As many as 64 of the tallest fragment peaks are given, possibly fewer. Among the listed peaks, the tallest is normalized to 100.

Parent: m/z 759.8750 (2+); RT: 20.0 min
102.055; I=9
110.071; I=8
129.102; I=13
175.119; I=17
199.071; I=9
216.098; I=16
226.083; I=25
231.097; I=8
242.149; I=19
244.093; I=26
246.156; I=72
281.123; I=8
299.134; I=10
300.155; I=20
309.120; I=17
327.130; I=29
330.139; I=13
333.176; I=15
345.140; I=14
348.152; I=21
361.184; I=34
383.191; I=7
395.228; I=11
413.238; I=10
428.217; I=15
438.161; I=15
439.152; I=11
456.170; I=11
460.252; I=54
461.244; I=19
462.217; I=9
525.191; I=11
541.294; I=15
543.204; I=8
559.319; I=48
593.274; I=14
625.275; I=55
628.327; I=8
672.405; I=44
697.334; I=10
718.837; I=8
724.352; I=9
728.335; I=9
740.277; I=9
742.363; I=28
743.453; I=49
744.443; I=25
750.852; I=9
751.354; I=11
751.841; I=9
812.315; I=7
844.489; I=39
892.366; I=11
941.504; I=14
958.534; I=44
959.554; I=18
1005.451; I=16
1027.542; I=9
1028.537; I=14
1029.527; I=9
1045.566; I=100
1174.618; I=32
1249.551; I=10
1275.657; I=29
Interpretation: ENTESNTALVVDAR, confident, 99%
Chemical formula: C61H103N19O26
Calculated monoisotopic mass: 1517.7322 Da
Explained intensity: 54%
Bond coverage: 11 of 13
From protein: 3-mercaptopyruvate sulfurtransferase (Celly_2187, F0RF33)
Protein positions: 161-174
Protein's organism: Cellulophaga lytica
Measured neutral mass: 1517.735 Da
Assignments: y10 1045.57, y2 246.16, y4 460.25, y5 559.32, y9 958.53, y6 672.41, y8 844.49, y3 361.18, y11 1174.62, y12 1275.66, b3-H2O 327.13, b2 244.09, b2-H2O 226.08, y1 175.12, a2 216.10, b3 345.14, y10-NH3 1028.54, y9-NH3 941.50, b4-H2O 456.17, p-NH3++ 751.35, a1 102.06, b5-H2O 543.20, int TE 231.10

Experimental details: The study's record names Cellulophaga lytica and Pseudosulfitobacter pseudonitzschiae. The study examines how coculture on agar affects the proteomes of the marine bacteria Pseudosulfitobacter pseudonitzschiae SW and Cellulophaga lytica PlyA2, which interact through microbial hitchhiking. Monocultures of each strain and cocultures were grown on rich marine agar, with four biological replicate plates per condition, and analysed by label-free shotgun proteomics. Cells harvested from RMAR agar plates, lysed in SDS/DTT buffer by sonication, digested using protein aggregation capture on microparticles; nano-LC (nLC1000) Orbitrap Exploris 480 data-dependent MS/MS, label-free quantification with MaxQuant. Sample conditions: material: cells from agar colonies; medium: RMAR agar (1.2% agar). The digesting enzyme was trypsin. Measured on Orbitrap Exploris 480 (HCD).